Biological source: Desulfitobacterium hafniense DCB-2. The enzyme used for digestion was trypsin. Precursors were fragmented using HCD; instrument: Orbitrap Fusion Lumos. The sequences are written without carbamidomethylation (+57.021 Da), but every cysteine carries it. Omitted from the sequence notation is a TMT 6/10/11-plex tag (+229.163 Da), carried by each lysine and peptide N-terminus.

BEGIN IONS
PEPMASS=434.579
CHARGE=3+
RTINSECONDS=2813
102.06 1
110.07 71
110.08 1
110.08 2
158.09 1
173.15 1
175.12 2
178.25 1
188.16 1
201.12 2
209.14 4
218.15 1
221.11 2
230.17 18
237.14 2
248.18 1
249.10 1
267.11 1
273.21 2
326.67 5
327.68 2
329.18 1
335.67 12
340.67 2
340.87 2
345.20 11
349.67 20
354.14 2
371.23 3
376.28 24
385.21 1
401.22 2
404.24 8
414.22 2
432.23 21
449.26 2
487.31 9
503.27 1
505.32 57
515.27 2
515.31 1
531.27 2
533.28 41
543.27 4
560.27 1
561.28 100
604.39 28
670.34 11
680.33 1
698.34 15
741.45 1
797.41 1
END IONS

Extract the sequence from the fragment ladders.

Precursor m/z 434.579 at 3+ works out to 1300.715 Da neutral mass.

The y series goes from the C-terminus, and its starting value is water plus a proton (19.018):
y1 376.28: +357.26 = K(+229.16)
y2 505.32: +129.04 = E
y3 604.39: +99.07 = V
y4 741.45: +137.06 = H
The whole peptide (MH+) lies 560.27 above the last y ion, matching residues not identified by this step

Stepping through the b ions from the N-terminus, beginning from a proton (1.007):
b1 345.20: +344.19 = D with the terminal +229.16
b2 432.23: +87.03 = S
b3 561.28: +129.05 = E
b4 698.34: +137.06 = H
b5 797.41: +99.07 = V
MH+ minus water minus the last b ion: 486.30 = a gap (could be E + K(+229.16), in either order)

DSEHVEK is the matched peptide, and its calculated mass is 1300.703 Da.

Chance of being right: 99%
Peaks accounted for: 376.28 y1 +K | 505.32 y2 +E | 604.39 y3 +V | 741.45 y4 +H | 371.23 y4++ | 345.20 b1 +D | 432.23 b2 +S | 561.28 b3 +E | 698.34 b4 +H | 349.67 b4++ | 797.41 b5 +V | 487.31 y2-H2O | 414.22 b2-H2O | 543.27 b3-H2O | 680.33 b4-H2O | 340.67 b4-H2O++ | 404.24 a2 | 533.28 a3 | 670.34 a4 | 209.14 int. HV-CO | 237.14 int. HV | 249.10 int. EH-H2O | 267.11 int. EH | 354.14 int. SEH | 102.06 imm E | 110.07 imm H | 230.17 whole tag